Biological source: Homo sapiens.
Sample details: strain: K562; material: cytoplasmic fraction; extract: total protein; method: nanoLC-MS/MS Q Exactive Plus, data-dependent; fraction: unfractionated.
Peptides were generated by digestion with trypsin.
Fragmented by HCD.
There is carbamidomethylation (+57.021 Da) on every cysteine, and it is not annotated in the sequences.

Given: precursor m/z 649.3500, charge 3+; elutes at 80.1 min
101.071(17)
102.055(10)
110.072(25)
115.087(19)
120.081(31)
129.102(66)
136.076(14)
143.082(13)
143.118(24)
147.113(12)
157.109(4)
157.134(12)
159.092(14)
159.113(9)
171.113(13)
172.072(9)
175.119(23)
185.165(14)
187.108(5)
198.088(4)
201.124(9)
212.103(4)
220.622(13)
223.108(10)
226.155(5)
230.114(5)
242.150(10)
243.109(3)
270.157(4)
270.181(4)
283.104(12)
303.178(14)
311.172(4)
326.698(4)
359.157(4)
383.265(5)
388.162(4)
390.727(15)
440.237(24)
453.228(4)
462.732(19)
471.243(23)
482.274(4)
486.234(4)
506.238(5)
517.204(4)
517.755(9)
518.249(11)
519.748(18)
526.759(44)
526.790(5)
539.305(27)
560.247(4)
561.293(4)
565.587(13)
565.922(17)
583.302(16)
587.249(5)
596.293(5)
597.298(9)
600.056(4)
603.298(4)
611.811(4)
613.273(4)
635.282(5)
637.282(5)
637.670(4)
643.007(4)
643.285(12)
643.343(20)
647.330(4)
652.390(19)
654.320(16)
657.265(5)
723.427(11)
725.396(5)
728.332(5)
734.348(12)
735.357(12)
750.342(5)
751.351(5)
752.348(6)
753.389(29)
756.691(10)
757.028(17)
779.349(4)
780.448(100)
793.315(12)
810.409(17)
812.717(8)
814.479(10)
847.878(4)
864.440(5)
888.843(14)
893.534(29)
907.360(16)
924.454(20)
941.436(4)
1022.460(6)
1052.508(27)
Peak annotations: 101.071 -> immonium Q, 110.072 -> immonium H, 143.118 -> int LG-CO, 157.109 -> y(1)-H2O+, 171.113 -> int LG, 172.072 -> int GN, 175.119 -> y(1)+, 220.622 -> y(3)++, 242.150 -> int QL, 243.109 -> int NQ, 270.157 -> y(4)++, 303.178 -> y(2)+, 326.698 -> y(5)++, 390.727 -> y(7)++, 440.237 -> y(3)+, 462.732 -> b(9)++, 482.274 -> b(4)+, 517.755 -> b(10)-H2O++, 518.249 -> b(10)-NH3++, 526.759 -> b(10)++, 539.305 -> y(4)+, 583.302 -> b(11)++, 597.298 -> b(5)+, 603.298 -> b(12)-NH3++, 611.811 -> b(12)++, 643.343 -> precursor-NH3+++, 647.330 -> b(13)++, 652.390 -> y(5)+, 654.320 -> b(6)+, 723.427 -> y(6)+, 725.396 -> a(7)+, 753.389 -> b(7)+, 780.448 -> y(7)+, 810.409 -> b(8)+, 893.534 -> y(8)+, 924.454 -> b(9)+, 1052.508 -> b(10)+
Plausible peptides:
1) RPLDDGVGNQLGALVHQR as its M+1 isotope (0.90)
Mods: none; Calculated monoisotopic mass: 1944.0290 Da; From protein: Far upstream element-binding protein 3 (FUBP3, Q96I24); Residues: 58-75; Protein's organism: Homo sapiens; Neutral mass: 1945.028 Da (M+1 peak)